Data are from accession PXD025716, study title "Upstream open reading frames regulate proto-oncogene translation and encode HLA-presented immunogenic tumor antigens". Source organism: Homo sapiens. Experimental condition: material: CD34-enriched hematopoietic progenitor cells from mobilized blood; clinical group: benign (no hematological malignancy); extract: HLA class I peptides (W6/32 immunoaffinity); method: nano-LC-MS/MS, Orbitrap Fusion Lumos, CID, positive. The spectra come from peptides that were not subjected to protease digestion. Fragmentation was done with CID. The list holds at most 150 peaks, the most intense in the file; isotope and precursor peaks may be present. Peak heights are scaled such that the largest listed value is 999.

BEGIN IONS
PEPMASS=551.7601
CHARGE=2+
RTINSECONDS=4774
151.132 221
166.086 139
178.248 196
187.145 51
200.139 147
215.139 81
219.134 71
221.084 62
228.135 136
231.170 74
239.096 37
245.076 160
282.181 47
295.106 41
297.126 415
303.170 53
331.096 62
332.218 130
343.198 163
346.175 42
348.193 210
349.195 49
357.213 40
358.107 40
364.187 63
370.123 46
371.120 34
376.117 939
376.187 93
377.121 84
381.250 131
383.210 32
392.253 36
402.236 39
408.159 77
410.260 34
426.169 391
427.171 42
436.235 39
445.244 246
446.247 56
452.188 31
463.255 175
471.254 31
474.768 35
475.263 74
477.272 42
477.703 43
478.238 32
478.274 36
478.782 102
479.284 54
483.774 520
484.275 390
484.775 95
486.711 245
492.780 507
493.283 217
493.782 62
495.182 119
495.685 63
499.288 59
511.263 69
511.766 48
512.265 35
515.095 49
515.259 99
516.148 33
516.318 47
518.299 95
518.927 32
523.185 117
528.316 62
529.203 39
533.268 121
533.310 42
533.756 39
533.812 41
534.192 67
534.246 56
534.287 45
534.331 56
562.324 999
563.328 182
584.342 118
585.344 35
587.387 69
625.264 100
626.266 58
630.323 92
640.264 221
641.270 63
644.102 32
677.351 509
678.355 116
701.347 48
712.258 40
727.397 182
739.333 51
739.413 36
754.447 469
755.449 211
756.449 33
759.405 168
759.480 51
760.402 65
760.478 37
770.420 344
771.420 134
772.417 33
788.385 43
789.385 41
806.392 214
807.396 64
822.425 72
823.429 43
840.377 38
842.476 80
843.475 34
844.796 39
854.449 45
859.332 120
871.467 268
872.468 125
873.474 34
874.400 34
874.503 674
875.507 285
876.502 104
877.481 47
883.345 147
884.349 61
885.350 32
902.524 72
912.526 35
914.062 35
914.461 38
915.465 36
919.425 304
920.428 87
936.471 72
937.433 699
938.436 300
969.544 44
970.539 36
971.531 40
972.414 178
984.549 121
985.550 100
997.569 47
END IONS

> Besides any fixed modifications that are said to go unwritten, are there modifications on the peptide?
Negative.

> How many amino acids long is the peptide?
9 residues long.

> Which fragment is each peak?
166.086: y1, 297.126: y2, 426.169: y3, 640.264: y5, 739.333: y6, 840.377: y7, 364.187: b3, 463.255: b4, 562.324: b5, 677.351: b6, 806.392: b7, 937.433: b8, 408.159: y3-H2O, 523.185: y4-H2O, 346.175: b3-H2O, 445.244: b4-H2O, 788.385: b7-H2O, 919.425: b8-H2O, 534.331: a5, 358.107: DEM-H2O internal, 376.117: DEM internal, 377.121: DEM internal isotope, 427.171: y3 isotope, 446.247: b4-H2O isotope, 563.328: b5 isotope, 641.270: y5 isotope, 678.355: b6 isotope, 789.385: b7-H2O isotope, 807.396: b7 isotope, 920.428: b8-H2O isotope, 938.436: b8 isotope

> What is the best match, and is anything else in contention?
VYTVVDEMF
Match confidence: confident
Probable co-eluting peptide: NLDKLWTLV (2+), giving 228.135: b2, 231.170: y2, 332.218: y3, 471.254: b4, 518.299: y4, 584.342: b5, 759.480: y6, 770.420: b6, 871.467: b7, 874.503: y7, 984.549: b8